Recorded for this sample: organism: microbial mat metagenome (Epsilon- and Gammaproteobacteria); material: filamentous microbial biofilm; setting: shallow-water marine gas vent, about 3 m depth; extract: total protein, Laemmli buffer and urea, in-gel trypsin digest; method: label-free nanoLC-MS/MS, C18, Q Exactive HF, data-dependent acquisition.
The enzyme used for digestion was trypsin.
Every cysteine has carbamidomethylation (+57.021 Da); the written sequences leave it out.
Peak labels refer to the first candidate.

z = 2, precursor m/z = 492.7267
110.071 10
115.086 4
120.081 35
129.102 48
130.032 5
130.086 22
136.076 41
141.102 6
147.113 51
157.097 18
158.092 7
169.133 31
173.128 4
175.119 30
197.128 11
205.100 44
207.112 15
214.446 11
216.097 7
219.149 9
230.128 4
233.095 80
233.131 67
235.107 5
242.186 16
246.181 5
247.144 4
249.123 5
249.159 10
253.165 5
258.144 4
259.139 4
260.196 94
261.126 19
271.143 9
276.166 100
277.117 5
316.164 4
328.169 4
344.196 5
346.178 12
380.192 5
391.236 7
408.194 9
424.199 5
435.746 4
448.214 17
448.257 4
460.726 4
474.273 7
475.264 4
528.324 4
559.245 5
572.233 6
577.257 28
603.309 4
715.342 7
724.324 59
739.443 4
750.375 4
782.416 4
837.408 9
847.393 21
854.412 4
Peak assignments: 276.17 is y2 | 233.13 is a2 | 724.32 is y6 | 120.08 is F immonium | 175.12 is y1 | 577.26 is y5 | 261.13 is b2 | 448.21 is y4 | 197.13 is b2-CH4SO | 837.41 is y7 | 408.19 is b3 | 158.09 is y1-NH3 | 216.10 is y4-NH3++ | 559.25 is y5-H2O | 344.20 is b3-CH4SO | 259.14 is y2-NH3 | 460.73 is parent-CH4SO++
What it could be:
1. M(ox)LFEGDTR | very strong
Modifications: oxidation on M1 | Molecular formula: C41H65N11O15S | Monoisotopic mass: 983.4382 Da | Precursor mass error: +0.6 ppm | Share of listed intensity explained: 38% | Bond coverage: 6 of 7 | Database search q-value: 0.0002 | Observed mass: 983.439 Da | Order not shown by the fragments: G5-D6